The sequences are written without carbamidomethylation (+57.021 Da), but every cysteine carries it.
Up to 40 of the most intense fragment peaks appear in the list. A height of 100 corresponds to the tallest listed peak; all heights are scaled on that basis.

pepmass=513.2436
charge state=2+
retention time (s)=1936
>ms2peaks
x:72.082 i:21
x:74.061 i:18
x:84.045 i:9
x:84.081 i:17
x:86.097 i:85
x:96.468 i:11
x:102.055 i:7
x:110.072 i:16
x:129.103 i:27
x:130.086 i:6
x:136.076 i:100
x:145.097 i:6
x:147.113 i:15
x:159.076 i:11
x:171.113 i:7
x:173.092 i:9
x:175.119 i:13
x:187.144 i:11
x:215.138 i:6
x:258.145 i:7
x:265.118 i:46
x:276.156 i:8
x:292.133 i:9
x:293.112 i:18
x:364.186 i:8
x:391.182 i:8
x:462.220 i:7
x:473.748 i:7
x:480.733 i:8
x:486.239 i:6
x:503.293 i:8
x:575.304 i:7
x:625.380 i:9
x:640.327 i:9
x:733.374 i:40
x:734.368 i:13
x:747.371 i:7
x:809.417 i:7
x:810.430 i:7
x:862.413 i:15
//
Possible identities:
- YESALADEK	confident, 99%
Modifications: none
Molecular formula: C44H68N10O18
Intensity explained: 67%
Cleavages seen: 7 of 8
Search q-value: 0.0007
Protein: Calponin-homology (CH) domain-containing protein (WBGene00100684, A0A8R1YB68)
Organism: Pristionchus pacificus
Fragment annotation: 136.076: Y immonium, 86.097: L/I immonium, 265.118: a2, 733.374: y7, 129.103: y1-H2O, 293.112: b2, 84.081: K-NH3 immonium, 862.413: y8, 147.113: y1, 159.076: int(SA), 84.045: E-H2O immonium, 276.156: y2, 391.182: y3, 258.145: y2-H2O, 102.055: E immonium, 575.304: y5, 462.220: y4, 130.086: y1-NH3

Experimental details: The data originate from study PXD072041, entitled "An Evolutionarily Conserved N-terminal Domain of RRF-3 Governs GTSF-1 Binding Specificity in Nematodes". The study covers Caenorhabditis briggsae and Pristionchus pacificus. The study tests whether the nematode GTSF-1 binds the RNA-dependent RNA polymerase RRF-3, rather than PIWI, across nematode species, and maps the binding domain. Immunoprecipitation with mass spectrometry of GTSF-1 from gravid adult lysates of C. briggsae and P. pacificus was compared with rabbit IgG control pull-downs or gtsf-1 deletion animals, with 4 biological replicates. Experimental condition: material: whole animals (gravid adults); genotype: wild type; treatment: IgG control (rabbit IgG); time: adult; extract: immunoprecipitation. Proteolysis: trypsin. Setup: Q Exactive Plus, HCD.